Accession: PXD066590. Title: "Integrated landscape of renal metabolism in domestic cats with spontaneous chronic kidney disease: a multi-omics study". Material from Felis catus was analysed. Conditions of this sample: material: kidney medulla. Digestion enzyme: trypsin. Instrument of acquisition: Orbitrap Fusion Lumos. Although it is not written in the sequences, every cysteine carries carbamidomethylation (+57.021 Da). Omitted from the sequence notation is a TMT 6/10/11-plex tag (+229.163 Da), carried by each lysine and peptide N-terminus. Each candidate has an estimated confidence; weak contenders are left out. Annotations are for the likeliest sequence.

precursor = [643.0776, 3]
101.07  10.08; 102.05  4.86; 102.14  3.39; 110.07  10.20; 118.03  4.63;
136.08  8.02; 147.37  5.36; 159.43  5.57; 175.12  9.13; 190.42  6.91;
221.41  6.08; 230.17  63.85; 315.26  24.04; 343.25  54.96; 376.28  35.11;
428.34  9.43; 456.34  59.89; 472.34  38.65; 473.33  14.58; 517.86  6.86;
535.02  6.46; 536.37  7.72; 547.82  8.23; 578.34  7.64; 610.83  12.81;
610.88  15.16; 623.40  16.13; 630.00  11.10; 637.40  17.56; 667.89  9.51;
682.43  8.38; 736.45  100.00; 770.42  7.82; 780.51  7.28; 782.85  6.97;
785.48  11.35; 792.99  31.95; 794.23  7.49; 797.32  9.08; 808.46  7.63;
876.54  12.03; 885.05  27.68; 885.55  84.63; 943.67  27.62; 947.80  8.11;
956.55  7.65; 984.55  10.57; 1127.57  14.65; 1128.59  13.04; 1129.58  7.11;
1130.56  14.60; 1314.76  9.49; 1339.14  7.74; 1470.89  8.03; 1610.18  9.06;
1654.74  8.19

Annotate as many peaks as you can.
y1 (376.28); y4 (943.67); y4^2+ (472.34); y5^2+ (536.37); y7^2+ (623.40); y9^2+ (736.45); y10^2+ (792.99); b1 (343.25); b2 (456.34); b4 (682.43); b7 (984.55); a1 (315.26); a2 (428.34); a7 (956.55); parent-17^3+ (637.40); immonium Q (101.07); immonium E (102.05); whole tag (230.17)

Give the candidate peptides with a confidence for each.
LLPESSQPLKK (99%)

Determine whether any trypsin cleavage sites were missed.
Cleavage did not occur after K10; the total is 1.

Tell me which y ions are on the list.
y1, y4, y5, y7, y9 and y10.

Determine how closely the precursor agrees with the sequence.
Calculation gives m/z 643.0780, hence an error of -0.7 ppm.

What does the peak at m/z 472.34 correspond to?
The annotation at m/z 472.34 is y4^2+, which stands for the last 4 residues (PLKK), charge 2+.